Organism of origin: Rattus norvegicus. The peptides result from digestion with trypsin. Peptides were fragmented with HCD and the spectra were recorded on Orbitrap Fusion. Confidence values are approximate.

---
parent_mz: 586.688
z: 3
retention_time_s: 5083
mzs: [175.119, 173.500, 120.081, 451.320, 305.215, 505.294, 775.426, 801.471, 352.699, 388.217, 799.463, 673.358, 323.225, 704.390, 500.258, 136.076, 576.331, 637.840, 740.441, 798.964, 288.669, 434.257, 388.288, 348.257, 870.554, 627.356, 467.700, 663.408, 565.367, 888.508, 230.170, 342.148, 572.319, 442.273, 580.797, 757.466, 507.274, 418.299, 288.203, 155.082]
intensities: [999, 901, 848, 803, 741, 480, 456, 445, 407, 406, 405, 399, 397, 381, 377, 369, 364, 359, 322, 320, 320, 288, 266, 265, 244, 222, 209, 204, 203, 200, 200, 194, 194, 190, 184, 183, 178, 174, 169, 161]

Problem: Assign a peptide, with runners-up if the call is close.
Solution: [TMTpro]-EAAQALLLAELRR
Confidence: very high

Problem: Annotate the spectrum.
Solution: 175.119 -> y1; 305.215 -> intact tag; 434.257 -> b1; 442.273 -> y12^3; 505.294 -> b2; 576.331 -> b3; 627.356 -> y5-17; 704.390 -> b4; 740.441 -> y6-17; 757.466 -> y6; 775.426 -> b5; 870.554 -> y7; 888.508 -> b6